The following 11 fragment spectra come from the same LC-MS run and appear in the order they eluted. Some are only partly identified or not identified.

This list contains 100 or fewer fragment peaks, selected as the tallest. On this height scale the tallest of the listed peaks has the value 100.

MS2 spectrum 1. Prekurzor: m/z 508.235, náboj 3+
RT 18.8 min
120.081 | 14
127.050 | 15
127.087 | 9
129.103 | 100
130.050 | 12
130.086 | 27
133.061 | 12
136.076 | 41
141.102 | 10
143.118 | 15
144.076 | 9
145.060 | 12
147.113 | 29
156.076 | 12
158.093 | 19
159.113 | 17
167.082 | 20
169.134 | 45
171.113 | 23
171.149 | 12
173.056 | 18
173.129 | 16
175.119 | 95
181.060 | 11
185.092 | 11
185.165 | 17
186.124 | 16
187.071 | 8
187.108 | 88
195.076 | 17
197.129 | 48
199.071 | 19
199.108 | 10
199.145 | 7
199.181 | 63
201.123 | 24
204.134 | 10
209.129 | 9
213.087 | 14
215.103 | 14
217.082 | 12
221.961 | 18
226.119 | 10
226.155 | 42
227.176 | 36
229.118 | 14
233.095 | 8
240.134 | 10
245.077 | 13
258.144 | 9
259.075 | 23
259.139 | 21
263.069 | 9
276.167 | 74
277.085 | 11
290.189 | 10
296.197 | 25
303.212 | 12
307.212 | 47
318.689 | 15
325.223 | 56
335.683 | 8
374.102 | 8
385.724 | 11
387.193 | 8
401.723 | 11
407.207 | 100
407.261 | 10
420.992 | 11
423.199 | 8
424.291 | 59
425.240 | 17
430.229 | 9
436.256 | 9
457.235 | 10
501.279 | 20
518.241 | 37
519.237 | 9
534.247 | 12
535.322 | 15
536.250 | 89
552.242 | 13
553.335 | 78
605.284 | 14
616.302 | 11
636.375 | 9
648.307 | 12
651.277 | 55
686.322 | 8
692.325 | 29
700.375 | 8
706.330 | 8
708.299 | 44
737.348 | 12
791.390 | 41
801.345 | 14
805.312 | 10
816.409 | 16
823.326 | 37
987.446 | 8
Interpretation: KPVVEM[Oxidation]DGDEMTR
Probability: 0.99
Runners-up: none found
PTMs: oxidation on M6
Chemical formula: C61H103N17O24S2
What each peak is: 158.09: y1-NH3, 175.12: y1, 204.13: b4-NH3^2, 209.13: b2-NH3, 226.16: b2, 259.14: y2-NH3, 276.17: y2, 296.20: internal PVV, 307.21: b3-H2O, 325.22: b3, 407.21: y3, 424.29: b4, 425.24: internal PVVE, 518.24: y4-H2O, 535.32: b5-H2O, 536.25: y4, 553.34: b5, 636.38: b6-CH4SO, 651.28: y5, 700.38: b6, 708.30: y6, 805.31: y7-H2O, 823.33: y7, 987.45: b9

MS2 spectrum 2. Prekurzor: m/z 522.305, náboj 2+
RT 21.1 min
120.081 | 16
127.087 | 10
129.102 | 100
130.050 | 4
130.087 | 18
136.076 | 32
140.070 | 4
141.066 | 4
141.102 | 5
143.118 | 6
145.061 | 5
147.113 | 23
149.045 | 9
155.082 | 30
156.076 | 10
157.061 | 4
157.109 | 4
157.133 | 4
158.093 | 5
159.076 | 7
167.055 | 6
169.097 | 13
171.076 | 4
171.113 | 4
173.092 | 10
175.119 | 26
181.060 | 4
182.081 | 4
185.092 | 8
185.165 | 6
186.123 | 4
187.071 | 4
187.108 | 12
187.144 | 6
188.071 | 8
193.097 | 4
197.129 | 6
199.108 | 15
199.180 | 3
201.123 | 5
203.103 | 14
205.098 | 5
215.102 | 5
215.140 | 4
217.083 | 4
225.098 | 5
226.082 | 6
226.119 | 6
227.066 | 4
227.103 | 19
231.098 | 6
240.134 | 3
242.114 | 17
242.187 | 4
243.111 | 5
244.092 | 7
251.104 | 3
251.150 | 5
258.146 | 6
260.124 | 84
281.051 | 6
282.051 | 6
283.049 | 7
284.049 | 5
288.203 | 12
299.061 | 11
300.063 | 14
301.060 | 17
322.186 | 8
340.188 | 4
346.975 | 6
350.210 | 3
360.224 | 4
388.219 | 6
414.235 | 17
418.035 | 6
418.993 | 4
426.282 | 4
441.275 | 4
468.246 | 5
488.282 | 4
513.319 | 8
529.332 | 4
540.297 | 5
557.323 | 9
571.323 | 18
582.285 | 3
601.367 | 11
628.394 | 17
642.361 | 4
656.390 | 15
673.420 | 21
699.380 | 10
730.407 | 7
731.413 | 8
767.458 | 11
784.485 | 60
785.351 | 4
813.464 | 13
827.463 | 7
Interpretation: RGLVMVKPGS
Probability: 0.99
Runners-up: none found
PTMs: none
Chemical formula: C45H82N14O12S
What each peak is: 145.06: y2-H2O, 242.11: y3-H2O, 260.12: y3, 388.22: y4, 426.28: b4, 441.28: b8^2, 529.33: a5, 540.30: b5-NH3, 557.32: b5, 628.39: a6, 656.39: b6, 699.38: y7-H2O, 767.46: b7-NH3, 784.49: b7

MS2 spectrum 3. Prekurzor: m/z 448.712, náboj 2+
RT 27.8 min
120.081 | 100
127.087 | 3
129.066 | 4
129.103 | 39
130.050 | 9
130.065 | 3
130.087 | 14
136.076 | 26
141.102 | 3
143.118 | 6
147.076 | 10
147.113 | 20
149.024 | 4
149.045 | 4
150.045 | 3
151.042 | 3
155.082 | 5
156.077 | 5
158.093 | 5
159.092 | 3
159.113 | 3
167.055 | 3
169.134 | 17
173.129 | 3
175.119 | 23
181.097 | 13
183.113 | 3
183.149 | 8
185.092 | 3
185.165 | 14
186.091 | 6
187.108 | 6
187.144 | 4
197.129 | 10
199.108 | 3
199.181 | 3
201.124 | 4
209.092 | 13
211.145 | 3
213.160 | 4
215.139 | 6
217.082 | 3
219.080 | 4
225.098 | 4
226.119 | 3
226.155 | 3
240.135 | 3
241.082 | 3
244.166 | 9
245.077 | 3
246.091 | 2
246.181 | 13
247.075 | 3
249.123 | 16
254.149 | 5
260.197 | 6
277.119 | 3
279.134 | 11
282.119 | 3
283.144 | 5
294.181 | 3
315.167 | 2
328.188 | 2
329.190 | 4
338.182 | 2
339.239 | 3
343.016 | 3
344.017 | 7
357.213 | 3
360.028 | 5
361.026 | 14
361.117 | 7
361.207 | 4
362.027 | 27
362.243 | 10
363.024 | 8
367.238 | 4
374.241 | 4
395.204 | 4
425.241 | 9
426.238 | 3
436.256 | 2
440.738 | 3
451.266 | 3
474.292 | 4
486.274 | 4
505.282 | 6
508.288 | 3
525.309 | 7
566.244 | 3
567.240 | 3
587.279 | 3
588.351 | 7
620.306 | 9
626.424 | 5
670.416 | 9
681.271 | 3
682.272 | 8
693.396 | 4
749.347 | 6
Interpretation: FEDMNLK
Probability: 0.95
Runners-up: none found
PTMs: none
Chemical formula: C39H61N9O13S
What each peak is: 120.08: imm(F), 129.10: y1-H2O, 130.09: y1-NH3, 147.11: y1, 249.12: a2, 260.20: y2, 277.12: b2, 357.21: y3-NH3, 361.12: internal DMN, 374.24: y3, 505.28: y4, 620.31: y5, 749.35: y6

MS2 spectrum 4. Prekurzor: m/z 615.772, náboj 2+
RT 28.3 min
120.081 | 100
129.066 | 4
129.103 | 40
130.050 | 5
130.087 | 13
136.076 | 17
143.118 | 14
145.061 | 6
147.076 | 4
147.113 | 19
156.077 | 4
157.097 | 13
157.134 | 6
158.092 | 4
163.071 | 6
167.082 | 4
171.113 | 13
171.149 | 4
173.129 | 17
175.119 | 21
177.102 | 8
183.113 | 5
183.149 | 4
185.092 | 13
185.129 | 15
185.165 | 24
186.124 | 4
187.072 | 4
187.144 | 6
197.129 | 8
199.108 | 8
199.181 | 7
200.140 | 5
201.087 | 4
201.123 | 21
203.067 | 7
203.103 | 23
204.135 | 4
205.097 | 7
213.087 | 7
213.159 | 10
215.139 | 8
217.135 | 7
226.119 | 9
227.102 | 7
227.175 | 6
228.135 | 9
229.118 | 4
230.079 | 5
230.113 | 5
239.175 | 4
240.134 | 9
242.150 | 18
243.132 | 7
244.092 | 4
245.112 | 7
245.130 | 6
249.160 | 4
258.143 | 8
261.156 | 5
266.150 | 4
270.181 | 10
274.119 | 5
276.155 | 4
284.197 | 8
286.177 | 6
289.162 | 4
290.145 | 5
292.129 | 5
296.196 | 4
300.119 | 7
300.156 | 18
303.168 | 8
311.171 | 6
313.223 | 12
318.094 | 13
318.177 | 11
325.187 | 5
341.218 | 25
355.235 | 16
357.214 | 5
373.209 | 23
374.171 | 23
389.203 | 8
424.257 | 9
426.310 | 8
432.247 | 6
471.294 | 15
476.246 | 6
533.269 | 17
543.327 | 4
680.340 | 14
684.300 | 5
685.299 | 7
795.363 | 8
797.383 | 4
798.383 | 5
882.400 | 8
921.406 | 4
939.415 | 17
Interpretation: SGFGSDFGGTGGGK
Probability: 0.99
Runners-up: none found
PTMs: none
Chemical formula: C52H75N15O20
What each peak is: 120.08: imm(F), 129.10: y1-H2O, 130.09: y1-NH3, 145.06: b2, 147.11: y1, 186.12: y2-H2O, 204.14: y2, 261.16: y3, 274.12: b3-H2O, 292.13: b3, 318.18: y4, 476.25: y6, 533.27: y7, 680.34: y8, 795.36: y9, 882.40: y10, 921.41: y11-H2O, 939.42: y11

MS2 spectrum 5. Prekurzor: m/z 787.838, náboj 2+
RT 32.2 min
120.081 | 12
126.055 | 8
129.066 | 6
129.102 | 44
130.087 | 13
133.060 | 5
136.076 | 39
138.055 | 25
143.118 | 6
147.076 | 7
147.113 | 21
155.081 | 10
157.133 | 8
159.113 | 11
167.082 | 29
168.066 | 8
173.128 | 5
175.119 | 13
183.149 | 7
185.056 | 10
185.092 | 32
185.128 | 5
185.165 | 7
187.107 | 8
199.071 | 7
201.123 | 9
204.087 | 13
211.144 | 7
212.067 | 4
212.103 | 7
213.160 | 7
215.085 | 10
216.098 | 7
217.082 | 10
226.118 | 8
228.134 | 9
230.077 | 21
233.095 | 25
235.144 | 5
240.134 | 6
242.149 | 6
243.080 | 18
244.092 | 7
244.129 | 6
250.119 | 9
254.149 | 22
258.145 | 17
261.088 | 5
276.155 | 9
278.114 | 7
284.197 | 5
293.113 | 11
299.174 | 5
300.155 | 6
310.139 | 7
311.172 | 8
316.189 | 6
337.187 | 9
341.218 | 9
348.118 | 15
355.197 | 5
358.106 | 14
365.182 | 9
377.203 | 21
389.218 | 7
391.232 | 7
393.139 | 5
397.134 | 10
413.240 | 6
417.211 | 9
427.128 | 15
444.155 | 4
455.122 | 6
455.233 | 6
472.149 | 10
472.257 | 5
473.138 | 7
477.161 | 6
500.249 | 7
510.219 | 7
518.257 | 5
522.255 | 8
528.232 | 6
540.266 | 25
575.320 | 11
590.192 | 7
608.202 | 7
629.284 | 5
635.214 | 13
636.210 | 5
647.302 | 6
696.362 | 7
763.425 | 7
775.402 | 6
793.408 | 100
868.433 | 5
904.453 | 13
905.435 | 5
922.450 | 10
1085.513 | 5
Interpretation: EMDNYEPGVYTEK
Probability: 0.99
Runners-up: none found
PTMs: none
Chemical formula: C68H99N15O26S
What each peak is: 129.10: y1-H2O, 130.09: y1-NH3, 136.08: imm(Y), 147.11: y1, 233.10: a2, 243.08: b2-H2O, 254.15: internal PGV, 258.15: y2-H2O, 261.09: b2, 276.16: y2, 358.11: b3-H2O, 377.20: y3, 393.14: internal DNY, 417.21: internal PGVY, 472.15: b4-H2O, 473.14: b4-NH3, 518.26: internal PGVYT, 522.26: y4-H2O, 540.27: y4, 635.21: b5-H2O, 647.30: internal PGVYTE, 696.36: y6, 775.40: y7-H2O, 793.41: y7, 922.45: y8, 1085.51: y9

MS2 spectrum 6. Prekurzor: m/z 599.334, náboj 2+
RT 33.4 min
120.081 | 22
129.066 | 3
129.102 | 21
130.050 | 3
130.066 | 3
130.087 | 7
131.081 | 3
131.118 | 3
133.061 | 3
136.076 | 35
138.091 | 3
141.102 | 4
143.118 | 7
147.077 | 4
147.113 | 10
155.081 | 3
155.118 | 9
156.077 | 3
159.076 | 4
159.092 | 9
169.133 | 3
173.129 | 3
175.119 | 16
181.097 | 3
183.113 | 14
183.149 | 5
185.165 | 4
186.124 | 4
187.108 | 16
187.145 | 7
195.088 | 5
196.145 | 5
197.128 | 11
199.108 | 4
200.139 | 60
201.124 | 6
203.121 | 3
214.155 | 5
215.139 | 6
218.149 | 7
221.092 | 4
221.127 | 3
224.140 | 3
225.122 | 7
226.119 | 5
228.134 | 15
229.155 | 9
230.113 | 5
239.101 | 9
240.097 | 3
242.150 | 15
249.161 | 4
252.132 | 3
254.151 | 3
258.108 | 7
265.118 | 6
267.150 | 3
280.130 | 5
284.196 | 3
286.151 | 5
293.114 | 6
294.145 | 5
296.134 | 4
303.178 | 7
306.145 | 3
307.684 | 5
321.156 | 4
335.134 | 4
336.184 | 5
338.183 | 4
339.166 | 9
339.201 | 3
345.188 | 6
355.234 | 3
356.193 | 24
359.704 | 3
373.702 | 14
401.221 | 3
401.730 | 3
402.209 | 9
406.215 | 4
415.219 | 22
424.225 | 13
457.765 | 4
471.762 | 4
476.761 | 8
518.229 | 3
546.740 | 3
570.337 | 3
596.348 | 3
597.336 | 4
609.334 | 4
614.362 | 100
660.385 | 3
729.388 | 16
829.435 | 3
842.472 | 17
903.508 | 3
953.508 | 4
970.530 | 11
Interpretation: NLQIQKDNPK
Probability: 0.99
Runners-up: none found
PTMs: none
Chemical formula: C51H88N16O17
What each peak is: 129.10: y1-H2O, 130.09: y1-NH3, 147.11: y1, 200.14: a2, 228.13: b2, 338.18: b3-H2O, 339.17: b3-NH3, 355.23: internal LQI, 356.19: b3, 476.76: y8-H2O^2, 597.34: b5, 729.39: y6, 842.47: y7, 953.51: y8-NH3, 970.53: y8

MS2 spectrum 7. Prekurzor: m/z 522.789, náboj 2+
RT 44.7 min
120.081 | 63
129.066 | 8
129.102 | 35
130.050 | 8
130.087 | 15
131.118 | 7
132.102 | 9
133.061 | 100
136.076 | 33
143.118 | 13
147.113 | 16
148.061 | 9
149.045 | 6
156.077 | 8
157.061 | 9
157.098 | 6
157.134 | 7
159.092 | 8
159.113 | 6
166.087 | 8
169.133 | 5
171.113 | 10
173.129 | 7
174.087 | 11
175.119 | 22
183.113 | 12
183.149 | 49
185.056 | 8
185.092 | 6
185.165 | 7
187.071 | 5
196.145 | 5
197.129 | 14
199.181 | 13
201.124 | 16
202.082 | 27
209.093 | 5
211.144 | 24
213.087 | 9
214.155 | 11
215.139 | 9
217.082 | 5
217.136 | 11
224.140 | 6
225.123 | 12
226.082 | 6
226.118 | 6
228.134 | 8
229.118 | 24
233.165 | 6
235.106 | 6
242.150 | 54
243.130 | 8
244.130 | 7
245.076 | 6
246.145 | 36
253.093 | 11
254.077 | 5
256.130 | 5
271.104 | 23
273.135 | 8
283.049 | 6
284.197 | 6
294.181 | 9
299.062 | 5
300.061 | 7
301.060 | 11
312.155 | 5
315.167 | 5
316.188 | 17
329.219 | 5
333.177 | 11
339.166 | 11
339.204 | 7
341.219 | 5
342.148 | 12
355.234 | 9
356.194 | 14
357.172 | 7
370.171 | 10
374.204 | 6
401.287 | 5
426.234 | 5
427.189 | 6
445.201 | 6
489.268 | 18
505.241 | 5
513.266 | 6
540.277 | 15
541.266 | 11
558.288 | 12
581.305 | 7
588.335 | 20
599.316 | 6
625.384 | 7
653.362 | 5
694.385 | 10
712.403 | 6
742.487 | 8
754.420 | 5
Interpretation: NSSVGLIQLN
Probability: 0.99
Runners-up: none found
PTMs: none
Chemical formula: C44H77N13O16
What each peak is: 133.06: y1, 174.09: a2, 185.06: b2-NH3, 202.08: b2, 226.12: internal SVG-H2O, 228.13: y2-H2O, 229.12: y2-NH3, 244.13: internal SVG, 246.15: y2, 271.10: b3-H2O, 284.20: internal GLI, 355.23: internal LIQ, 356.19: y3-H2O, 370.17: b4-H2O, 374.20: y3, 427.19: b5-H2O, 445.20: b5, 540.28: b6-H2O, 541.27: b6-NH3, 558.29: b6, 653.36: b7-H2O

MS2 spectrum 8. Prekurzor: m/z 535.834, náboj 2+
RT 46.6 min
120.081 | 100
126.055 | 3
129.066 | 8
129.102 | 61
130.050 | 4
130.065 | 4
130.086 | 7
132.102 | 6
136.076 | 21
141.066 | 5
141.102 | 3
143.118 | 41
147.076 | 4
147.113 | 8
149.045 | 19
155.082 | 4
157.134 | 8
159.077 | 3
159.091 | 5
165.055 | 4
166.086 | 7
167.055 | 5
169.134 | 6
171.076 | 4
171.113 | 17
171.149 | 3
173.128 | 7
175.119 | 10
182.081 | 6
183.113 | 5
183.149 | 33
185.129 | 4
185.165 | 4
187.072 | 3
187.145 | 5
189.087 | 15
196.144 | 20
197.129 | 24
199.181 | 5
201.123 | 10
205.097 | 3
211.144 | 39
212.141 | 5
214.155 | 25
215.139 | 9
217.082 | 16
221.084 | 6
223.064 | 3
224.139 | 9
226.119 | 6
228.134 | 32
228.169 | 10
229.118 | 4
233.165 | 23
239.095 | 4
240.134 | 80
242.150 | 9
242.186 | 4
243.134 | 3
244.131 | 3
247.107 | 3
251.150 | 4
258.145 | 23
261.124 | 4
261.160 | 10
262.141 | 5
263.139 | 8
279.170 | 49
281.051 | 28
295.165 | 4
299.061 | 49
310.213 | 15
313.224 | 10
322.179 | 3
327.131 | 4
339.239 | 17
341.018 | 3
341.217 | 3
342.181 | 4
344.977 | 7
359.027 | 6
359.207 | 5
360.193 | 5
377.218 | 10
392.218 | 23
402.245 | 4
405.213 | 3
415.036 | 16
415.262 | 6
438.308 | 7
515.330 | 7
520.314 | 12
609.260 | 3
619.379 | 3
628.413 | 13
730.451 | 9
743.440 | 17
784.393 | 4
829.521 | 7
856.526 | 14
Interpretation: QLPLVKPYL
Probability: 0.75
Runners-up: none found
What each peak is: 132.10: y1, 136.08: imm(Y), 214.16: a2, 224.14: b2-H2O, 242.15: b2, 295.17: y2, 322.18: b3-NH3, 392.22: y3, 415.26: y7^2, 520.31: y4, 619.38: y5, 829.52: y7

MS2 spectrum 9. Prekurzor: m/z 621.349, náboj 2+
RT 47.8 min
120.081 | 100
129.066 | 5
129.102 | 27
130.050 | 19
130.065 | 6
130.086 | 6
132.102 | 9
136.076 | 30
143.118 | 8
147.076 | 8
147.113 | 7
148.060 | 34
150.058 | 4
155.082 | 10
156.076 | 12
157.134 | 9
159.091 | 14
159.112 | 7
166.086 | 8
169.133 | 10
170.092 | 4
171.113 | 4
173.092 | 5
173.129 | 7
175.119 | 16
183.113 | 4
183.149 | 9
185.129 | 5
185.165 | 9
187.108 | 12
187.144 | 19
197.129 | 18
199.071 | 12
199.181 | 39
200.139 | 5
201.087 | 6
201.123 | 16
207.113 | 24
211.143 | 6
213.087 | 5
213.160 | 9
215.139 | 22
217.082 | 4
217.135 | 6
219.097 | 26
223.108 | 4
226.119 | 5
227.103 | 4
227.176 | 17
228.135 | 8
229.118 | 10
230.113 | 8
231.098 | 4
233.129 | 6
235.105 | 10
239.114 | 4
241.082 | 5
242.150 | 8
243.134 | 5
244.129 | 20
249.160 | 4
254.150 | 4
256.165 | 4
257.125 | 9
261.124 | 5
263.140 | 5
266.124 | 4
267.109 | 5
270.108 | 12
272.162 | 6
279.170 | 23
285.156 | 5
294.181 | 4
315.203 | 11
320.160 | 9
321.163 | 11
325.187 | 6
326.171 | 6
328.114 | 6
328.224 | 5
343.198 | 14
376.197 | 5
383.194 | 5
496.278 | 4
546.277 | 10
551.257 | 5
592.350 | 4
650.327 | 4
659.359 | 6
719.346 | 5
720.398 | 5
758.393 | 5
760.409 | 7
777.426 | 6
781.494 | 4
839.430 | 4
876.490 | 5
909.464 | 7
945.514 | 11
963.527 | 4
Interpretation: LLVEHQGVSFL
Probability: 0.85
Runners-up: none found
PTMs: none
Chemical formula: C58H92N14O16
What each peak is: 120.08: imm(F), 132.10: y1, 199.18: a2, 226.12: internal GVS-H2O, 227.18: b2, 244.13: internal GVS, 279.17: y2, 285.16: internal QGV, 592.35: b5, 720.40: b6, 777.43: b7, 876.49: b8, 945.51: b9-H2O, 963.53: b9

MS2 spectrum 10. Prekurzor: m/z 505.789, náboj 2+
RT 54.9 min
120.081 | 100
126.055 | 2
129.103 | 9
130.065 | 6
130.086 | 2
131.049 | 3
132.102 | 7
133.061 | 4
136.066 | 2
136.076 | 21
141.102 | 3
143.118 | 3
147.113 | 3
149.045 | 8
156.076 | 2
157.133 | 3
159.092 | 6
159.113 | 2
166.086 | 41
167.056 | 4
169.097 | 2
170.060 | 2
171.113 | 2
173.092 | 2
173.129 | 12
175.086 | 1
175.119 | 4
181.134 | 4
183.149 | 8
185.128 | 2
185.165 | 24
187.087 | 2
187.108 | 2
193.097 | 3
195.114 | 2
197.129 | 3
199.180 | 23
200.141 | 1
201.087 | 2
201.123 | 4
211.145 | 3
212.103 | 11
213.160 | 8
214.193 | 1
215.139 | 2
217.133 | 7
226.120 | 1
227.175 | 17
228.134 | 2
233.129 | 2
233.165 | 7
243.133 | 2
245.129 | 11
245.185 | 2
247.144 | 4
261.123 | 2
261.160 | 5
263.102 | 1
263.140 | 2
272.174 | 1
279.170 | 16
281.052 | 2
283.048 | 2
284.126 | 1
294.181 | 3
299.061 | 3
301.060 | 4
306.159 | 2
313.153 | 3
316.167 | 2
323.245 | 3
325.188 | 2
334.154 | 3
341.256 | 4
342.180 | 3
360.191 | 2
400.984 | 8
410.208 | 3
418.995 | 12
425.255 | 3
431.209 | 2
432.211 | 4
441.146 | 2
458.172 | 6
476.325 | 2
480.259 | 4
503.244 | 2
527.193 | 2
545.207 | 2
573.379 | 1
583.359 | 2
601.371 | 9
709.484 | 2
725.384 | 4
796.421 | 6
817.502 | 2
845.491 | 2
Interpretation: KLVYPPFF
Probability: 0.85
Runners-up: none found
PTMs: none
Chemical formula: C54H75N9O10
What each peak is: 120.08: imm(F), 136.08: imm(Y), 166.09: y1, 214.19: a2, 313.15: y2, 323.25: b3-H2O, 341.26: b3, 342.18: internal PPF, 360.19: internal VYP, 410.21: y3, 573.38: a5, 583.36: b5-H2O, 601.37: b5, 817.50: a7, 845.49: b7

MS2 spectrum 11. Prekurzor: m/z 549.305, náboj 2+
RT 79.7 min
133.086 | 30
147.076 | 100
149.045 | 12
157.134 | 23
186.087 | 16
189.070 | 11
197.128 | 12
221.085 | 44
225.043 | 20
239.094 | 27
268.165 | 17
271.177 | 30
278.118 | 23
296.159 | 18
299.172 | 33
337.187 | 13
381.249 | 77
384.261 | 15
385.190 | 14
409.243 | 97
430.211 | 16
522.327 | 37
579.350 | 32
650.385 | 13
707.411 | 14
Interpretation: AFDLQIYVK via the M+1 peak
Probability: 0.50
Runners-up: none found
What each peak is: 409.24: y3, 522.33: y4, 650.39: y5

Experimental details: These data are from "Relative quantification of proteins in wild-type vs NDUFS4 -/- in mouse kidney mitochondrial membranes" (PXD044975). The analysed material came from Mus musculus. Sample conditions: material: kidney mitochondrial membranes; genotype: Ndufs4 knockout (-/-); health: Leigh syndrome model; time: age 4-5 weeks. enzyme=trypsin. Run on Q Exactive HF, fragmented with HCD.